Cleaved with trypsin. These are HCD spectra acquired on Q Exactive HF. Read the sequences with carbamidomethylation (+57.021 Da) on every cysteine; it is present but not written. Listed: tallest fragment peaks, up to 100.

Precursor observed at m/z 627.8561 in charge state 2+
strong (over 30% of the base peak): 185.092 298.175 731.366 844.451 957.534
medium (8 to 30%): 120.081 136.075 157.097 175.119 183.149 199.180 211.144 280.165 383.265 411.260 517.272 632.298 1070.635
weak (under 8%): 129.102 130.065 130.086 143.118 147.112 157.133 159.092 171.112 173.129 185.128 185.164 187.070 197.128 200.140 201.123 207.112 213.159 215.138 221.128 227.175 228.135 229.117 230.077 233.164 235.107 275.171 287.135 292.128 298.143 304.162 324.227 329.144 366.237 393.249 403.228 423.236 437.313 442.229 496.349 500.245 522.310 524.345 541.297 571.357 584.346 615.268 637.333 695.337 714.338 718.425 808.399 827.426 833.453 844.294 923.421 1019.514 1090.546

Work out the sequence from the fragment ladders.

Neutral precursor mass: 1253.698 Da, from m/z 627.8561 at charge 2+.

The y-ion series, read from the C-terminus, with a start of 19.018 (water plus a proton):
y1 175.119: +156.101 = R
y2 304.162: +129.043 = E
y3 403.228: +99.066 = V
y4 517.272: +114.044 = N
y5 632.298: +115.026 = D
y6 731.366: +99.068 = V
y7 844.451: +113.085 = L/I
y8 957.534: +113.083 = L/I
Intact peptide (MH+) less the final y ion: 297.17 = unidentified residues

b ladder, starting at 1.007 for a proton, read from the N-terminus:
b2 185.092: +184.085 = possibly P + S (order not shown)
b3 298.175: +113.083 = L/I
b4 411.260: +113.085 = L/I
b5 524.345: +113.085 = L/I

Result: [184.085]LLLVDNVER, incomplete where a mass is shown. L = Leu or Ile.

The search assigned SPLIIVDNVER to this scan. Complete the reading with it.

SP weighs 184.085, for the gap of 184.085.
Total: 1253.698 Da calculated, 1253.698 Da from the precursor.

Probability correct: 99%
Ions assigned: 157.10 [a2]; 175.12 [y1]; 183.15 [int(PL-CO)]; 185.09 [b2]; 185.16 [int(IV-CO)]; 199.18 [int(LI-CO)]; 201.12 [int(VE-CO)]; 211.14 [int(PL)]; 213.16 [int(IV)]; 227.18 [int(LI)]; 229.12 [int(VE)]; 230.08 [int(DN)]; 280.17 [b3-H2O]; 287.14 [y2-NH3]; 298.18 [b3]; 304.16 [y2]; 324.23 [int(PLI)]; 329.14 [int(VDN)]; 383.27 [a4]; 393.25 [b4-H2O]; 403.23 [y3]; 411.26 [b4]; 437.31 [int(PLII)]; 442.23 [int(IVDN)]; 496.35 [a5]; 500.25 [y4-NH3]; 517.27 [y4]; 524.35 [b5]; 615.27 [y5-NH3]; 632.30 [y5]; 714.34 [y6-NH3]; 731.37 [y6]; 827.43 [y7-NH3]; 844.45 [y7]; 957.53 [y8]